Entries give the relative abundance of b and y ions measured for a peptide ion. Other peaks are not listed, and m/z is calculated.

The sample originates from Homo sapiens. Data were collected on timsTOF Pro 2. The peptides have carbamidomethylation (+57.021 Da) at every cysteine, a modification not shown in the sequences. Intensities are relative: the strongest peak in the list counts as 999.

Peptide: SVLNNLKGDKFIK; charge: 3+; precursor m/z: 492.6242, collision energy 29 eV
[
260.197(433) "y2"
407.265(466) "y3"
414.235(566) "b4"
418.255(300) "y7^2"
531.819(111) "y9^2"
535.360(233) "y4"
588.840(344) "y10^2"
645.382(999) "y11^2"
650.387(255) "y5"
694.917(522) "y12^2"
707.409(877) "y6"
835.504(278) "y7"
948.588(122) "y8"
1062.631(233) "y9"
1176.674(122) "y10"
]

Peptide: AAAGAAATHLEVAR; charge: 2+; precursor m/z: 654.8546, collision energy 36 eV
[
271.140(999) "b4"
342.177(569) "b5"
345.224(194) "y3"
413.214(805) "b6"
474.267(347) "y4"
484.251(569) "b7"
587.351(652) "y5"
722.358(278) "b9"
724.410(153) "y6"
825.458(749) "y7"
896.495(569) "y8"
967.532(777) "y9"
1038.569(139) "y10"
1095.591(805) "y11"
1166.628(458) "y12"
]

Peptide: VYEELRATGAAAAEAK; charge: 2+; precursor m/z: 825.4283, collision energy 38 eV
[
218.150(261) "y2"
347.193(999) "y3"
418.230(271) "y4"
489.267(228) "y5"
560.304(239) "y6"
688.362(739) "y8"
860.447(109) "y10"
962.494(109) "b8"
1019.516(250) "b9"
1090.553(239) "b10"
1161.590(130) "b11"
1232.627(456) "b12"
1303.664(109) "b13"
1432.707(109) "b14"
1503.744(109) "b15"
]

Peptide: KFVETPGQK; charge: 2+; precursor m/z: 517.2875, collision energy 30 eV
[
275.171(172) "y2"
276.171(187) "b2"
429.246(890) "y4"
504.282(999) "b4"
530.293(578) "y5"
605.329(156) "b5"
659.336(796) "y6"
758.404(843) "y7"
759.404(328) "b7"
887.462(156) "b8"
905.473(968) "y8"
]

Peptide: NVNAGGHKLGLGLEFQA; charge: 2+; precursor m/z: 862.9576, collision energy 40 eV
[
365.182(366) "y3"
650.300(244) "b7"
834.436(244) "y8"
891.480(999) "b9"
947.520(268) "y9"
1061.585(487) "b11"
1118.607(244) "b12"
1231.691(950) "b13"
1269.695(609) "y12"
1326.716(585) "y13"
1360.733(585) "b14"
1511.797(317) "y15"
]

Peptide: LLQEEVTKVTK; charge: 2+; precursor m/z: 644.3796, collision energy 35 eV
[
227.175(683) "b2"
347.229(175) "y3"
355.234(386) "b3"
475.324(666) "y4"
576.372(403) "y5"
675.440(368) "y6"
804.483(403) "y7"
933.525(210) "y8"
1061.584(999) "y9"
]

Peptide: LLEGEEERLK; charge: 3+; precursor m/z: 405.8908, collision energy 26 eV
[
260.197(136) "y2"
273.174(421) "y4^2"
337.695(163) "y5^2"
402.217(449) "y6^2"
413.239(285) "b4"
416.298(544) "y3"
430.727(326) "y7^2"
495.249(88) "y8^2"
545.341(999) "y4"
674.383(714) "y5"
803.426(68) "y6"
860.447(639) "y7"
989.490(136) "y8"
]

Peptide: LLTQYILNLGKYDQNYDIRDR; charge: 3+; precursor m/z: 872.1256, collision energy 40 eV
[
227.175(575) "b2"
328.223(287) "b3"
456.282(599) "b4"
476.236(999) "y7^2"
540.265(674) "y8^2"
559.331(162) "y4"
619.345(375) "b5"
674.358(475) "y5"
679.310(549) "y10^2"
732.429(337) "b6"
743.358(637) "y11^2"
771.868(300) "y12^2"
828.410(350) "y13^2"
837.421(137) "y6"
845.513(275) "b7"
885.432(350) "y14^2"
889.478(649) "b15^2"
941.974(649) "y15^2"
951.464(924) "y7"
959.556(362) "b8"
998.516(425) "y16^2"
1072.640(575) "b9"
1079.523(749) "y8"
1080.048(549) "y17^2"
1144.077(337) "y18^2"
1194.601(575) "y19^2"
1220.629(749) "b20^2"
1251.143(375) "y20^2"
1535.847(537) "b13"
]

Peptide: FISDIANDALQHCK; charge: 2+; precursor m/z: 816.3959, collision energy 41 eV
[
261.160(238) "b2"
348.192(539) "b3"
444.202(650) "y3"
463.219(824) "b4"
572.261(206) "y4"
576.303(999) "b5"
685.345(682) "y5"
756.382(396) "y6"
947.447(396) "b9"
985.452(159) "y8"
1056.489(412) "y9"
1060.531(159) "b10"
1284.600(349) "y11"
1371.632(333) "y12"
1485.679(333) "b13"
]